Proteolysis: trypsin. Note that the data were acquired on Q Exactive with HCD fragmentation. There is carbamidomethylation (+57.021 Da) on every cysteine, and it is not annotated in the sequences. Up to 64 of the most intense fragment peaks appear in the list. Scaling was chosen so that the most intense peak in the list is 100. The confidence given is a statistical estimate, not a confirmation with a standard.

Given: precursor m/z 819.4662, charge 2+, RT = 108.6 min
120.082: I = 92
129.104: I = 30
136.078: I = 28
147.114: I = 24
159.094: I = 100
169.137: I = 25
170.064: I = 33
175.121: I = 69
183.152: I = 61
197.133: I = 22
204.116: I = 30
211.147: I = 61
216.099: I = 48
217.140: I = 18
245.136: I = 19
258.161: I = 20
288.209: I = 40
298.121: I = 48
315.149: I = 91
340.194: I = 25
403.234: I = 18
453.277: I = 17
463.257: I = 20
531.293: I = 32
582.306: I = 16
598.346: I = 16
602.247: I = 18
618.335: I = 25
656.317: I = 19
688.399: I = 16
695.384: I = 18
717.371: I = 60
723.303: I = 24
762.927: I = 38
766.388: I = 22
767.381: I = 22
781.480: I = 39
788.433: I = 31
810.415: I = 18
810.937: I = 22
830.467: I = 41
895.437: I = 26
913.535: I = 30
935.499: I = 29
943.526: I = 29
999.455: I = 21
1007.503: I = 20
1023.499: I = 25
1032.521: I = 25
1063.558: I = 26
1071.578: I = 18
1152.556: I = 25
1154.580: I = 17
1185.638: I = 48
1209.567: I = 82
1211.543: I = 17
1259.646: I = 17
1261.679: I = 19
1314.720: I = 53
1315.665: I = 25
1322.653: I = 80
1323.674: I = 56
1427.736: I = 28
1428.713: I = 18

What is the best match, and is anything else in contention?
LPIENQLLWQIDR
Confidence: confident
Other possibilities: none

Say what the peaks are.
- 159.094: imm W
- 175.121: y1
- 211.147: b2
- 183.152: a2
- 717.371: y5
- 1185.638: y9
- 830.467: y6
- 762.927: y12^2
- 531.293: y4
- 943.526: y7
- 1427.736: y11
- 810.937: precursor-NH3^2
- 1071.578: y8
- 403.234: y3
- 695.384: b6
- 453.277: b4

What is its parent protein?
Heat shock 70 kDa protein 4 (HSPA4, P34932), residues 579 to 591.

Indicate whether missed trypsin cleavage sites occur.
None.

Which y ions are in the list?
y1, y3, y4, y5, y6, y7, y8, y9, y11 and y12.